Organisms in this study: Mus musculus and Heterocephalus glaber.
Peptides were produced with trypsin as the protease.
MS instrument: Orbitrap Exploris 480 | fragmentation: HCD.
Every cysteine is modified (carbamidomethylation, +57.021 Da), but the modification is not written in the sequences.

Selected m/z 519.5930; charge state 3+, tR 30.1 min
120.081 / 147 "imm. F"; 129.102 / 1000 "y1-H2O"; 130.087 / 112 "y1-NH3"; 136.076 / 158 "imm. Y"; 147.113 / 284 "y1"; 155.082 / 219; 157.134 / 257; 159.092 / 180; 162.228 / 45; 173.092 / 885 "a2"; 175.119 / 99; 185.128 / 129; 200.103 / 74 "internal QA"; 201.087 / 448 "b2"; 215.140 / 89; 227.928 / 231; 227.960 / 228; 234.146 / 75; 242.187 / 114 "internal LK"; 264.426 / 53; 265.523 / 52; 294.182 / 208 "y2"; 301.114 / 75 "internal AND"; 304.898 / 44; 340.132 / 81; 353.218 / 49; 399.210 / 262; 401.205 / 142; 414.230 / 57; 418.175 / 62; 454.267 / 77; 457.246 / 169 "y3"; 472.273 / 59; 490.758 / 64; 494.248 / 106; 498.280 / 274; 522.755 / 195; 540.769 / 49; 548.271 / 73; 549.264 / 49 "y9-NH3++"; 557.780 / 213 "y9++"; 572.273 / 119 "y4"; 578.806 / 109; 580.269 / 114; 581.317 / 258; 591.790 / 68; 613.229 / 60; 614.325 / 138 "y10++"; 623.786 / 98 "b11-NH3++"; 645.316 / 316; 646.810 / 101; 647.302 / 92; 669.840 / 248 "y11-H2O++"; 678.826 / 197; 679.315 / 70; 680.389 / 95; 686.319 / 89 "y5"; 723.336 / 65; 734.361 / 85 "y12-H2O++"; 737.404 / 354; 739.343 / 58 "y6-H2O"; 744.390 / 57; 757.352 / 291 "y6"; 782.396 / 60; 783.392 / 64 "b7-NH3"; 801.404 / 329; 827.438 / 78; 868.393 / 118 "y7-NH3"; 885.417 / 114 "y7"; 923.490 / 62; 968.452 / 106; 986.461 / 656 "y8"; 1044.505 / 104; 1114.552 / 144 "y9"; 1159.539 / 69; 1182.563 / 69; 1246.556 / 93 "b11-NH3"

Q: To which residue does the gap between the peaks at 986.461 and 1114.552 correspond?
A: Gap: 128.091 | Match: lysine (K) | Residue mass: 128.095

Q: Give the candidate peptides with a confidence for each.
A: AEELKTQANDYFK
Confidence in the match: near certain
Could also be: none close

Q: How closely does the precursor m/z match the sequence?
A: The computed m/z is 519.5912; the error is therefore +3.4 ppm.

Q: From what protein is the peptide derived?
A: Serine/threonine-protein phosphatase 5 (Ppp5c, Q60676, Mus musculus), residues 28 to 40; it is shared, with other genes numbering 1.

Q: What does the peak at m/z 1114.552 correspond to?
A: Identity of m/z 1114.552: y9 - the last 9 residues (KTQANDYFK), charge 1+.

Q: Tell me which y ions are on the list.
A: y1, y2, y3, y4, y5, y6, y7, y8, y9 and y10.